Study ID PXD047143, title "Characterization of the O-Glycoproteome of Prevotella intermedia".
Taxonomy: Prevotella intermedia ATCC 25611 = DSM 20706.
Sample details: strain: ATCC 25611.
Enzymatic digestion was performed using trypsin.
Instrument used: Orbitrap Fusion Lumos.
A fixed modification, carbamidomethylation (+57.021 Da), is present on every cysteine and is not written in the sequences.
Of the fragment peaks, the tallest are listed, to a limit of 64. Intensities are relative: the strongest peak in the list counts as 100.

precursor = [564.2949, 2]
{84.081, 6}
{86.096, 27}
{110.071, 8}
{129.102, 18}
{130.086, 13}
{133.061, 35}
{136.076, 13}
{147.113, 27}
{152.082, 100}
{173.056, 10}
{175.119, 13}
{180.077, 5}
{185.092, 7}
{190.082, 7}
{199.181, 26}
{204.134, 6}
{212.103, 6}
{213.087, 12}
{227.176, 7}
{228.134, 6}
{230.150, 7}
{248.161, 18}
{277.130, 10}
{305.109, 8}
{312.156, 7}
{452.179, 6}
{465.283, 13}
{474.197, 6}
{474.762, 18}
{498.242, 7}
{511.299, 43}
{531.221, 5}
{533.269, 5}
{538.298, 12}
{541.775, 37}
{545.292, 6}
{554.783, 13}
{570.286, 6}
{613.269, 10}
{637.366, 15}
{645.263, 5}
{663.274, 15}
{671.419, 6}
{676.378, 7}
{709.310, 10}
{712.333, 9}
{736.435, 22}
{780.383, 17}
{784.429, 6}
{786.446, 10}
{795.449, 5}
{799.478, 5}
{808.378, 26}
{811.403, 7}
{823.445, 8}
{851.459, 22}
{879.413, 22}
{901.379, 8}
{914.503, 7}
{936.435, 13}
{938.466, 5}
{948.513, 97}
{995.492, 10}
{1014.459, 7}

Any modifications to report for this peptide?
Yes. Modification(s): acetylation on the N-terminus.

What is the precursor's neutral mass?
Using (m/z − 1.00728) × 2, the mass is 1126.575 Da.

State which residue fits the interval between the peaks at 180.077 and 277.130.
The distance between the peaks is 97.053, which fits the residue mass of proline (P), 97.053.

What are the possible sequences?
  [Acetyl]-HPDVVYSLR (very likely)

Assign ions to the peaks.
86.096 is immonium L/I; 110.071 is immonium H; 136.076 is immonium Y; 152.082 is a1; 175.119 is y1; 180.077 is b1; 277.130 is b2; 312.156 is internal-PDV; 474.762 is y8++; 538.298 is y4; 637.366 is y5; 736.435 is y6; 851.459 is y7; 948.513 is y8

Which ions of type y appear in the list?
y1, y4, y5, y6, y7 and y8.

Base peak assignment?
For m/z 152.082, the assignment is a1: the first residue (H), charge 1+, minus CO.

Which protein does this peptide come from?
Uncharacterized protein (CLI71_01770, A0A2A6EIA8), residues 104 to 112; it is shared, with other genes numbering 8.